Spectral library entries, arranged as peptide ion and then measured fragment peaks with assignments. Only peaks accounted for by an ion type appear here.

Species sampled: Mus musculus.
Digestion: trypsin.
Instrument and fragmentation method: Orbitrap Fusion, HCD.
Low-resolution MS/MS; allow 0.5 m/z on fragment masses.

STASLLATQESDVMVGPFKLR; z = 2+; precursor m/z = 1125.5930
mz: 175.07 | ab: 0.388 | label: y1; mz: 242.10 | ab: 0.391 | label: b3-H2O; mz: 288.12 | ab: 0.184 | label: y2;
mz: 329.16 | ab: 0.319 | label: b4-H2O; mz: 347.06 | ab: 0.285 | label: b4; mz: 442.20 | ab: 0.570 | label: b5-H2O;
mz: 460.22 | ab: 0.331 | label: b5; mz: 555.34 | ab: 0.294 | label: b6-H2O; mz: 573.39 | ab: 0.341 | label: b6;
mz: 626.29 | ab: 0.247 | label: b7-H2O; mz: 644.42 | ab: 0.268 | label: b7; mz: 660.37 | ab: 0.305 | label: y5;
mz: 717.48 | ab: 1.000 | label: y6; mz: 718.44 | ab: 0.440 | label: y6 M+1; mz: 745.29 | ab: 0.229 | label: b8;
mz: 804.01 | ab: 0.234 | label: y14++; mz: 816.53 | ab: 0.393 | label: y7; mz: 839.48 | ab: 0.311 | label: y15++;
mz: 895.88 | ab: 0.330 | label: y16++; mz: 947.55 | ab: 0.731 | label: y8; mz: 948.49 | ab: 0.244 | label: y8 M+1;
mz: 952.62 | ab: 0.187 | label: y17++; mz: 996.34 | ab: 0.474 | label: y18++; mz: 1046.60 | ab: 0.621 | label: y9;
mz: 1047.55 | ab: 0.259 | label: y9 M+1; mz: 1116.76 | ab: 0.782 | label: parent-H2O++; mz: 1161.64 | ab: 0.345 | label: y10;
mz: 1248.65 | ab: 0.719 | label: y11; mz: 1249.73 | ab: 0.357 | label: y11 M+1; mz: 1377.73 | ab: 0.683 | label: y12;
mz: 1378.71 | ab: 0.502 | label: y12 M+1; mz: 1505.80 | ab: 0.231 | label: y13; mz: 1606.78 | ab: 0.207 | label: y14;
mz: 1677.92 | ab: 0.187 | label: y15
Certainty: very high

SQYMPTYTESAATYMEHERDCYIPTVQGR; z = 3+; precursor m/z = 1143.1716
mz: 136.05 | ab: 0.108 | label: imm Y; mz: 175.11 | ab: 0.159 | label: y1; mz: 199.11 | ab: 0.096 | label: b2-NH3;
mz: 216.07 | ab: 0.819 | label: b2; mz: 379.12 | ab: 1.000 | label: b3; mz: 380.09 | ab: 0.260 | label: b3 M+1;
mz: 482.26 | ab: 0.083 | label: a4; mz: 510.20 | ab: 0.158 | label: b4; mz: 657.30 | ab: 0.094 | label: y6;
mz: 915.61 | ab: 0.116 | label: y8-H2O; mz: 941.45 | ab: 0.120 | label: y24+++; mz: 973.69 | ab: 0.660 | label: y25+++;
mz: 999.14 | ab: 0.127 | label: y16++; mz: 1017.47 | ab: 0.357 | label: y26+++; mz: 1049.59 | ab: 0.195 | label: y17++;
mz: 1120.79 | ab: 0.213 | label: y19++; mz: 1137.46 | ab: 0.241 | label: parent-H2O+++; mz: 1164.25 | ab: 0.355 | label: y20++;
mz: 1228.83 | ab: 0.325 | label: y21++; mz: 1279.29 | ab: 0.583 | label: y22++; mz: 1360.99 | ab: 0.286 | label: y23++;
mz: 1411.40 | ab: 0.193 | label: y24++; mz: 1459.92 | ab: 0.845 | label: y25++
Certainty: very high

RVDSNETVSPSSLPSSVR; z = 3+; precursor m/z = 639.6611
mz: 157.08 | ab: 0.121 | label: y1-H2O; mz: 175.11 | ab: 0.188 | label: y1; mz: 273.21 | ab: 0.139 | label: y5++;
mz: 371.24 | ab: 0.097 | label: b3; mz: 401.81 | ab: 0.231 | label: b7++; mz: 465.43 | ab: 0.538 | label: y9++;
mz: 494.62 | ab: 0.148 | label: b9++; mz: 508.94 | ab: 0.205 | label: y10++; mz: 545.31 | ab: 0.947 | label: y5;
mz: 546.32 | ab: 0.279 | label: y5 M+1; mz: 572.33 | ab: 0.146 | label: b5; mz: 658.44 | ab: 0.186 | label: y6;
mz: 701.37 | ab: 0.303 | label: b6; mz: 745.42 | ab: 0.295 | label: y7; mz: 784.44 | ab: 0.401 | label: b7-H2O;
mz: 785.41 | ab: 0.184 | label: b7-H2O M+1; mz: 802.43 | ab: 0.480 | label: b7; mz: 803.39 | ab: 0.138 | label: b7 M+1;
mz: 832.50 | ab: 0.330 | label: y8; mz: 833.47 | ab: 0.142 | label: y8 M+1; mz: 873.47 | ab: 0.206 | label: a8;
mz: 901.46 | ab: 0.480 | label: b8; mz: 902.42 | ab: 0.238 | label: b8 M+1; mz: 929.51 | ab: 1.000 | label: y9;
mz: 930.53 | ab: 0.516 | label: y9 M+1; mz: 988.49 | ab: 0.471 | label: b9; mz: 989.48 | ab: 0.252 | label: b9 M+1;
mz: 1016.54 | ab: 0.464 | label: y10; mz: 1017.51 | ab: 0.242 | label: y10 M+1; mz: 1115.71 | ab: 0.078 | label: y11;
mz: 1116.67 | ab: 0.033 | label: y11 M+1; mz: 1241.63 | ab: 0.053 | label: b12-H2O; mz: 1242.70 | ab: 0.032 | label: b12-H2O M+1;
mz: 1259.66 | ab: 0.029 | label: b12
Certainty: very high

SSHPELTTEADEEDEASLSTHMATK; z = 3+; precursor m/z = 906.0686
mz: 147.07 | ab: 0.235 | label: y1 or a2; mz: 175.14 | ab: 0.416 | label: b2; mz: 294.18 | ab: 0.283 | label: b3-H2O or y5++;
mz: 312.13 | ab: 0.486 | label: b3; mz: 450.22 | ab: 0.264 | label: y4; mz: 474.21 | ab: 0.235 | label: y13+++;
mz: 488.35 | ab: 0.341 | label: y9++; mz: 649.27 | ab: 0.285 | label: b12++; mz: 651.40 | ab: 0.346 | label: b6;
mz: 771.37 | ab: 0.326 | label: b14++; mz: 775.47 | ab: 0.631 | label: y7; mz: 835.52 | ab: 0.487 | label: b8-H2O or b15++;
mz: 853.55 | ab: 0.534 | label: b8; mz: 888.53 | ab: 0.977 | label: y8; mz: 900.46 | ab: 0.533 | label: parent-H2O+++;
mz: 975.50 | ab: 0.850 | label: y9; mz: 1053.51 | ab: 0.312 | label: b10; mz: 1134.05 | ab: 0.377 | label: b21++;
mz: 1157.63 | ab: 0.197 | label: y11-H2O; mz: 1168.59 | ab: 0.342 | label: b11; mz: 1194.06 | ab: 0.305 | label: y22-H2O++;
mz: 1203.27 | ab: 1.000 | label: y22++; mz: 1290.65 | ab: 0.239 | label: y12; mz: 1297.62 | ab: 0.227 | label: b12
Certainty: very high